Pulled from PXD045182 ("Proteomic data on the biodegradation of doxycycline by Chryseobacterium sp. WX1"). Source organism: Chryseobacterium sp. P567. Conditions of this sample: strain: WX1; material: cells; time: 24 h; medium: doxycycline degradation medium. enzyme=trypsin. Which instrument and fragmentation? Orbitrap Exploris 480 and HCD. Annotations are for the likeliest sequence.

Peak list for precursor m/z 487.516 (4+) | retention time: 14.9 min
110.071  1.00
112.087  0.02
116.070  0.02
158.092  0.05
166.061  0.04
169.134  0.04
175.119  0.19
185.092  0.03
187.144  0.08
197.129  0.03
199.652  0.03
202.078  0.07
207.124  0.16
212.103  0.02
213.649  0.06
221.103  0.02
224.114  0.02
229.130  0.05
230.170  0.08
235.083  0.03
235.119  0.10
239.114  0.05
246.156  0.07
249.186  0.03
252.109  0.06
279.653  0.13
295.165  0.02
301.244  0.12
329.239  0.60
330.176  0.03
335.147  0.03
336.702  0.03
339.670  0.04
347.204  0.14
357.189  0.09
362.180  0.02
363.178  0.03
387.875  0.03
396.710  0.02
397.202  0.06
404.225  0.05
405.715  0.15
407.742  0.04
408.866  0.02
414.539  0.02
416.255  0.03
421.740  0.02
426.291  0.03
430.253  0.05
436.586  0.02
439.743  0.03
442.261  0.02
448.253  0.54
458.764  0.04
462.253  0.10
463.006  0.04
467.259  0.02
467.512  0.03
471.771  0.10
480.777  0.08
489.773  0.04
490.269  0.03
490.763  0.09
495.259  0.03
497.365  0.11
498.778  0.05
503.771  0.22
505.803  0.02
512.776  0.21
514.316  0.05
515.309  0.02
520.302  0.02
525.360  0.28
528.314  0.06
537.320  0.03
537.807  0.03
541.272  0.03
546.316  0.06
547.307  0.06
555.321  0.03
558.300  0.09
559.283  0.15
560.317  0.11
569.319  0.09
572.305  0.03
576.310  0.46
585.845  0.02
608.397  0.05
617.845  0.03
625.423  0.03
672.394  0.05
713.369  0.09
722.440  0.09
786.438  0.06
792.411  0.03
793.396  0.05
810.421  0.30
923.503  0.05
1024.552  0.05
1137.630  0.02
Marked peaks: 110.071 [imm(H)], 329.239 [b_1], 448.253 [y_4], 576.310 [y_5], 810.421 [y_7], 525.360 [b_3], 503.771 [b_7-18^2], 512.776 [b_7^2], 175.119 [y_1], 207.124 [PH-28 internal], 405.715 [y_7^2], 559.283 [y_5-17], 347.204 [y_3], 279.653 [y_5-18^2], 301.244 [a_1], 560.317 [b_8-18^2], 497.365 [a_3], 462.253 [b_6^2], 235.119 [PH internal], 569.319 [b_8^2], 713.369 [y_6], 558.300 [y_5-18], 722.440 [b_5-64], 357.189 [y_6^2], 230.170 [intact tag], 246.156 [y_2], 786.438 [b_5], 252.109 [NH internal], 397.202 [y_7-17^2], 229.130 [y_2-17], 1024.552 [b_7], 923.503 [b_6], 793.396 [y_7-17], 158.092 [y_1-17], 608.397 [b_4-64], 672.394 [b_4], 239.114 [HT internal], 169.134 [PV-28 internal], 426.291 [b_2], 363.178 [PHQ internal], 617.845 [b_9^2], 572.305 [y_10-18^2], 330.176 [y_3-17], 792.411 [y_7-18], 197.129 [PV internal], 387.875 [y_10^3], 224.114 [NH-28 internal], 112.087 [imm(R-17)], 396.710 [y_7-18^2], 1137.630 [b_8], 221.103 [HT-18 internal]
Match: (tmt)-VPVM(ox)NHTIPHQTTAR
Conf.: confident
Formula: C81[13C]4H140N25[15N]O24S | Cleavages seen: 14 of 14 | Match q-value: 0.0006 | Precursor neutral mass: 1946.035 Da